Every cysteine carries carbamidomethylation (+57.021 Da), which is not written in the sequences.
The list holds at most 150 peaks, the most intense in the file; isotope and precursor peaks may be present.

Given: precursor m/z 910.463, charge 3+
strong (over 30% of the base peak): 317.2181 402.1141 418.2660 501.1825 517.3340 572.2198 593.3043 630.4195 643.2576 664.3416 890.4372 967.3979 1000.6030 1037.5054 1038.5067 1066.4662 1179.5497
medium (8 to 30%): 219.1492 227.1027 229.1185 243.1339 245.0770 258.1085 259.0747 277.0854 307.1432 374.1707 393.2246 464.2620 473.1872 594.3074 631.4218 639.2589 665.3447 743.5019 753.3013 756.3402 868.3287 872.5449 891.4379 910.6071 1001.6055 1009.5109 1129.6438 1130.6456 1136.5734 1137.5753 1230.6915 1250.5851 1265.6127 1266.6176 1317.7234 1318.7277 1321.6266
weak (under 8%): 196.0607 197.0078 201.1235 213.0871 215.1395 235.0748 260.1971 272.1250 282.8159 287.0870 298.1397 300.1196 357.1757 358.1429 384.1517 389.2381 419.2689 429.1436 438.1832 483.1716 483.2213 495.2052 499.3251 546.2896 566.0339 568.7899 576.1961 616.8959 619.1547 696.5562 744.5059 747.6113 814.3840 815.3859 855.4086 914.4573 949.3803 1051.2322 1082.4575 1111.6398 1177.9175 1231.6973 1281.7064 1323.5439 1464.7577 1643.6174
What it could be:
1. AAIHAEAPEFVEM(ox)STEQEILVTGIK (99%)
Modifications: oxidation on M13
Formula: C120H193N29O41S
Theoretical neutral mass: 2728.3629 Da
Backbone bonds with an ion: 19 of 24
Neutral mass: 2728.367 Da
Assigned peaks:
  201.12 y4-NH3++
  215.14 internal-EI-CO
  227.10 internal-PE
  229.12 internal-VE
  235.07 internal-M(ox)S
  243.13 internal-EI
  258.11 internal-EQ
  259.07 internal-EM(ox)-H2O
  260.20 y2
  272.13 internal-AEA
  277.09 internal-EM(ox)
  298.14 internal-EAP
  317.22 y3
  374.17 internal-PEF
  393.22 b4
  418.27 y4
  419.27 y4 isotope
  464.26 b5
  499.33 y5-H2O
  517.33 y5
  568.79 b11++
  593.30 b6
  594.31 b6 isotope
  630.42 y6
  631.42 y6 isotope
  664.34 b7
  665.34 b7 isotope
  743.50 y7
  744.51 y7 isotope
  872.54 y8
  890.44 b9
  891.44 b9 isotope
  1000.60 y9
  1001.61 y9 isotope
  1009.51 a10
  1037.51 b10
  1038.51 b10 isotope
  1111.64 y10-H2O
  1129.64 y10
  1130.65 y10 isotope
  1136.57 b11
  1137.58 b11 isotope
  1230.69 y11
  1231.70 y11 isotope
  1265.61 b12
  1266.62 b12 isotope
  1317.72 y12
  1464.76 y13

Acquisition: Digestion enzyme: trypsin. Acquisition was done on Q Exactive.